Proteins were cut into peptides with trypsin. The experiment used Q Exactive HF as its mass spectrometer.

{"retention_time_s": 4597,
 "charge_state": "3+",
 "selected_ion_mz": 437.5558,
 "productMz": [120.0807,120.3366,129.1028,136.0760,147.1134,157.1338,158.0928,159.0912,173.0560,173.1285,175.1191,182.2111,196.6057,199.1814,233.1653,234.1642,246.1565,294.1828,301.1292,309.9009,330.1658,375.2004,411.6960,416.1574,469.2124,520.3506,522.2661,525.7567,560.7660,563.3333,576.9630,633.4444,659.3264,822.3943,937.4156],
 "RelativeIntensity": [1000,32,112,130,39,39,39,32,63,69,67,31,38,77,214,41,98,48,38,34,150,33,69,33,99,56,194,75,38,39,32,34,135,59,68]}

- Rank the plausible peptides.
  FIIDYHFEAR
Estimated probability: 0.99
Next best: none found

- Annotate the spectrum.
  120.0807 Imm-F | 233.1653 a(2) | 522.2661 y(4) | 330.1658 y(5)++ | 659.3264 y(5) | 136.0760 Imm-Y | 469.2124 y(7)++ | 246.1565 y(2) | 525.7567 y(8)++ | 411.6960 y(6)++ | 937.4156 y(7) | 175.1191 y(1) | 822.3943 y(6) | 158.0928 y(1)-NH3 | 301.1292 YH internal | 416.1574 DYH internal | 375.2004 y(3)

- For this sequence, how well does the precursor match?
  Calculated m/z: 437.5558; error: 0.0 ppm.

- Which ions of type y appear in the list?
  y1, y2, y3, y4, y5, y6, y7 and y8.